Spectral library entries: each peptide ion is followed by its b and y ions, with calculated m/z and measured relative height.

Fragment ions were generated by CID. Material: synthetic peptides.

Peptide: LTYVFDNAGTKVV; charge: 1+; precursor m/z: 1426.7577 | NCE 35
446.2973  0.8 <y4>
477.2708  1.2 <b4>
503.3188  1.0 <y5>
574.3559  2.7 <y6>
624.3392  0.8 <b5>
688.3988  13.5 <y7>
739.3661  1.9 <b6>
803.4258  6.5 <y8>
853.4091  2.6 <b7>
924.4462  12.2 <b8>
950.4942  7.1 <y9>
981.4677  1.9 <b9>
1049.5626  3.0 <y10>
1082.5153  5.0 <b10>
1210.6102  10.9 <b11>
1212.6259  7.2 <y11>
1309.6787  100.0 <b12>
1313.6736  2.1 <y12>

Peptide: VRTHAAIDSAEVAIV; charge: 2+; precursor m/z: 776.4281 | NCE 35
231.1703  0.2 <y2>
256.1768  0.1 <b2>
302.2074  0.1 <y3>
357.2245  0.2 <b3>
375.2245  0.1 <b7++>
401.2758  0.4 <y4>
432.7379  0.2 <b8++>
476.2540  0.2 <b9++>
494.2834  0.5 <b4>
511.7725  0.6 <b10++>
530.3184  0.5 <y5>
565.3205  1.0 <b5>
576.2938  6.1 <b11++>
598.3195  0.1 <y12++>
601.3555  0.1 <y6>
625.8280  22.0 <b12++>
636.3576  0.9 <b6>
648.8433  0.2 <y13++>
661.3466  81.6 <b13++>
688.3876  0.6 <y7>
717.8886  100.0 <b14++>
726.8939  1.5 <y14++>
749.4417  3.8 <b7>
803.4146  0.1 <y8>
864.4686  2.6 <b8>
916.4986  0.3 <y9>
951.5007  0.3 <b9>
987.5357  0.1 <y10>
1022.5378  1.2 <b10>
1058.5729  0.1 <y11>
1151.5803  1.8 <b11>
1195.6317  0.1 <y12>
1250.6488  2.0 <b12>
1296.6794  0.1 <y13>
1321.6859  2.3 <b13>

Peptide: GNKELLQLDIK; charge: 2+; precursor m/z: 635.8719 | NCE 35
260.1969  50.1 <y2>
300.1666  3.9 <b3>
328.1923  0.1 <b6++>
365.2289  0.1 <y6++>
375.2238  11.2 <y3>
429.2092  14.6 <b4>
448.7636  0.6 <b8++>
486.2922  0.3 <y8++>
488.3079  16.5 <y4>
506.2771  2.7 <b9++>
542.2933  17.6 <b5>
550.3397  36.6 <y9++>
562.8192  1.1 <b10++>
607.3611  6.1 <y10++>
616.3665  28.5 <y5>
655.3774  14.7 <b6>
729.4505  42.6 <y6>
783.4359  10.5 <b7>
842.5346  49.0 <y7>
896.5200  11.5 <b8>
971.5771  58.4 <y8>
1011.5469  100.0 <b9>
1099.6721  4.3 <y9>
1124.6310  15.7 <b10>
1213.7151  0.1 <y10>

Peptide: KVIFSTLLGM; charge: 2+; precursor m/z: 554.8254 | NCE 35
207.0798  30.6 <y2>
228.1707  2.2 <b2>
320.1638  14.7 <y3>
341.2547  26.4 <b3>
395.2471  1.4 <b7++>
433.2479  6.2 <y4>
451.7891  6.3 <b8++>
480.2999  9.5 <b9++>
488.3231  34.0 <b4>
534.2956  21.9 <y5>
575.3552  20.3 <b5>
621.3276  28.4 <y6>
676.4028  6.7 <b6>
768.3961  40.4 <y7>
789.4869  37.5 <b7>
881.4801  7.8 <y8>
902.5710  100.0 <b8>
959.5924  29.9 <b9>
980.5485  0.3 <y9>

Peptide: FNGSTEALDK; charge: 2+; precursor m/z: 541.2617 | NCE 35
262.1186  38.2 <b2>
262.1397  38.2 <y2>
288.1554  0.1 <y5++>
319.1401  4.2 <b3>
375.2238  5.0 <y3>
406.1721  2.7 <b4>
410.7060  0.4 <y8++>
446.2609  11.5 <y4>
467.7274  3.0 <y9++>
507.2198  0.9 <b5>
575.3035  9.4 <y5>
636.2624  1.4 <b6>
676.3512  29.2 <y6>
707.2995  1.8 <b7>
763.3832  11.7 <y7>
820.3835  100.0 <b8>
820.4047  100.0 <y8>
934.4476  8.4 <y9>
935.4105  6.1 <b9>

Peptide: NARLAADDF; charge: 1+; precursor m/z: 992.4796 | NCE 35
342.1884  2.2 <b3>
455.2725  1.6 <b4>
467.1772  0.4 <y4>
526.3096  2.3 <b5>
538.2144  0.9 <y5>
597.3467  4.6 <b6>
651.2985  1.5 <y6>
712.3737  86.4 <b7>
807.3995  2.6 <y7>
827.4006  100.0 <b8>
878.4366  2.1 <y8>

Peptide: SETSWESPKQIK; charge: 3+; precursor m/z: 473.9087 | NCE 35
147.1128  1.2 <y1>
217.0819  18.6 <b2>
258.6788  0.1 <y4++>
260.1969  0.2 <y2>
307.2052  0.7 <y5++>
318.1296  2.0 <b3>
350.7213  5.2 <y6++>
388.2554  0.3 <y3>
405.1616  0.3 <b4>
415.2425  2.0 <y7++>
508.2822  5.7 <y8++>
516.3504  0.7 <y4>
516.7353  0.7 <b9++>
551.7982  12.2 <y9++>
580.7646  0.9 <b10++>
591.2409  0.3 <b5>
602.3220  100.0 <y10++>
613.4032  0.2 <y5>
637.3066  10.6 <b11++>
666.8433  1.6 <y11++>
700.4352  0.5 <y6>
720.2835  0.2 <b6>
829.4778  0.2 <y7>
904.3683  0.1 <b8>
1015.5571  0.1 <y8>
1102.5891  0.1 <y9>
1160.5219  0.1 <b10>

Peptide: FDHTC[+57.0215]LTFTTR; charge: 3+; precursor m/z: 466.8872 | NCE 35
138.5870  0.1 <y2++>
175.1190  1.7 <y1>
189.1108  1.3 <y3++>
200.5844  0.2 <b3++>
251.1082  0.3 <b4++>
263.1026  22.8 <b2>
276.1666  10.4 <y2>
313.1689  0.5 <y5++>
369.7109  3.6 <y6++>
377.2143  48.5 <y3>
400.1616  2.7 <b3>
449.7262  29.3 <y7++>
500.2500  1.3 <y8++>
501.2092  1.7 <b4>
511.7237  13.8 <b8++>
524.2827  100.0 <y4>
562.2475  5.4 <b9++>
568.7795  0.6 <y9++>
612.7713  0.5 <b10++>
625.3304  42.1 <y5>
626.2930  16.0 <y10++>
661.2399  8.4 <b5>
738.4145  2.0 <y6>
774.3239  14.0 <b6>
875.3716  10.9 <b7>
1022.4400  0.6 <b8>
1224.5354  0.1 <b10>

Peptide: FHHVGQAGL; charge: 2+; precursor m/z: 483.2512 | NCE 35
189.1234  11.2 <y2>
260.1605  13.8 <y3>
261.1346  1.2 <b4++>
285.1346  17.6 <b2>
353.6746  8.0 <b6++>
388.2191  3.5 <y4>
389.1932  68.9 <b7++>
409.7170  13.4 <y8++>
417.7039  100.0 <b8++>
422.1935  15.2 <b3>
445.2405  14.1 <y5>
521.2619  19.7 <b4>
544.3090  10.3 <y6>
578.2834  6.2 <b5>
681.3679  17.6 <y7>
706.3420  30.2 <b6>
777.3791  19.0 <b7>
818.4268  1.5 <y8>
834.4006  5.9 <b8>

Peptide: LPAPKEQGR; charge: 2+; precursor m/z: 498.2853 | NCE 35
175.1190  1.0 <y1>
211.1441  13.7 <b2>
232.1404  0.9 <y2>
245.1244  0.1 <y4++>
254.1681  0.6 <b5++>
282.1812  12.6 <b3>
309.1719  6.4 <y5++>
357.6983  38.6 <y6++>
360.1990  8.2 <y3>
379.2340  0.7 <b4>
393.2169  46.0 <y7++>
411.2294  0.1 <b8++>
441.7432  100.0 <y8++>
489.2416  43.3 <y4>
507.3289  1.2 <b5>
617.3365  4.5 <y5>
636.3715  3.1 <b6>
714.3893  70.0 <y6>
764.4301  0.5 <b7>
785.4265  26.2 <y7>
821.4516  1.0 <b8>
882.4792  4.2 <y8>

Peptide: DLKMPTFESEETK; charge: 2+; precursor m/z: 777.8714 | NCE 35
229.1183  0.4 <b2>
248.1605  1.7 <y2>
357.2133  5.3 <b3>
377.2031  0.9 <y3>
417.2149  0.3 <b7++>
435.1980  0.4 <y7++>
488.2537  30.4 <b4>
506.2457  0.4 <y4>
525.2523  0.3 <b9++>
534.2482  0.8 <y9++>
585.3065  0.8 <b5>
593.2777  4.4 <y5>
599.7684  3.6 <y10++>
654.2949  0.4 <b11++>
663.8159  19.6 <y11++>
686.3542  1.1 <b6>
704.8187  2.0 <b12++>
720.3580  46.2 <y12++>
722.3203  3.5 <y6>
833.4226  1.2 <b7>
869.3887  2.6 <y7>
962.4652  1.5 <b8>
970.4364  2.8 <y8>
1049.4972  3.4 <b9>
1067.4891  100.0 <y9>
1178.5398  0.9 <b10>
1198.5297  31.2 <y10>
1307.5824  2.8 <b11>
1326.6246  0.8 <y11>
1408.6301  1.7 <b12>

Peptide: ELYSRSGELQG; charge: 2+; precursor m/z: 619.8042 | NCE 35
204.0979  8.7 <y2>
243.1339  6.5 <b2>
317.1819  11.6 <y3>
325.1689  0.1 <b5++>
373.6932  0.1 <y7++>
397.1956  2.0 <b7++>
406.1973  2.9 <b3>
446.2245  1.8 <y4>
461.7169  8.4 <b8++>
493.2293  0.8 <b4>
498.7409  13.5 <y9++>
503.2460  2.9 <y5>
518.2589  8.8 <b9++>
555.2829  2.2 <y10++>
582.2882  100.0 <b10++>
590.2780  11.4 <y6>
649.3304  10.6 <b5>
736.3624  3.8 <b6>
746.3792  4.6 <y7>
793.3839  4.8 <b7>
833.4112  14.5 <y8>
922.4265  20.1 <b8>
996.4745  15.6 <y9>
1035.5105  25.0 <b9>
1109.5586  0.1 <y10>